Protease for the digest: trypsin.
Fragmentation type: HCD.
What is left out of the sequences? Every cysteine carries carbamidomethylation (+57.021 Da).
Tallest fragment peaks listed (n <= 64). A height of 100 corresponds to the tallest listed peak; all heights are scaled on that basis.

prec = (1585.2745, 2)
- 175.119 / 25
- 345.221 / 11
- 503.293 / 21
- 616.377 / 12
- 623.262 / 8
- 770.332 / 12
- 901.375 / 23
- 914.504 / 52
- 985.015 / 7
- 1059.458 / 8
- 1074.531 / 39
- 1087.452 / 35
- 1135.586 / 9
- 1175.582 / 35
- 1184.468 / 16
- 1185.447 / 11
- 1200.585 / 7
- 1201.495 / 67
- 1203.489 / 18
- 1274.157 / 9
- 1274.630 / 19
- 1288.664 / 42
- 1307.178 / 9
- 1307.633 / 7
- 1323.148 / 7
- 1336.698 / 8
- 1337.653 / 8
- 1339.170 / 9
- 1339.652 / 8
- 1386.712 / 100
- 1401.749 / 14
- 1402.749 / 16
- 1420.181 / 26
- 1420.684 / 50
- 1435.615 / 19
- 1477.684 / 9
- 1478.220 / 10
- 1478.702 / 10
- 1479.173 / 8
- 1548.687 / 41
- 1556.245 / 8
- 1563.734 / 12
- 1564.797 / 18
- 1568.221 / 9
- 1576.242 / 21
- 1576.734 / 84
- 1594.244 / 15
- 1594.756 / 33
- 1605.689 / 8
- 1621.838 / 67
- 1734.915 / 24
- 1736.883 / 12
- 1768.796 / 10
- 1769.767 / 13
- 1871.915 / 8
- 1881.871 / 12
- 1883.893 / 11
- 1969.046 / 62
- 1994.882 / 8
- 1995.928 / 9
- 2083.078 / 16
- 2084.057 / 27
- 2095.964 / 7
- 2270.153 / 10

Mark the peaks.
175.12 is y1 +R | 345.22 is y3 +GL | 503.29 is y5 +GT | 616.38 is y6 +L | 914.50 is y9 +PSN | 1074.53 is y10 +C | 1175.58 is y11 +T | 1288.66 is y12 +L | 1401.75 is y13 +I | 1564.80 is y14 +Y | 1621.84 is y15 +G | 1734.92 is y16 +L | 1969.05 is y18 +PH | 985.02 is y18 2+ | 2083.08 is y19 +N | 1200.59 is y21 2+ +MW | 1420.18 is y24 2+ +YEF | 1477.68 is y25 2+ +D | 623.26 is b5 | 770.33 is b6 +F | 901.38 is b7 +M | 1087.45 is b8 +W | 1201.50 is b9 +N | 1435.62 is b11 +PH | 1548.69 is b12 +L | 1605.69 is b13 +G | 1768.80 is b14 +Y | 1881.87 is b15 +I | 2095.96 is b17 +LT | 1184.47 is b9-NH3 | 1059.46 is a8 | 1576.24 is prec-H2O 2+ | 1576.73 is prec-NH3 2+ | 1402.75 is y13 isotope | 1420.68 is y24 2+ isotope

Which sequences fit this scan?
SKDYEFMWNPHLGYILTCPSNLGTGLR
ID confidence: secure
Lower-ranked matches: -

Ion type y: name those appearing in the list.
y1, y3, y5, y6, y9, y10, y11, y12, y13, y14, y15, y16, y18, y19, y21, y24 and y25.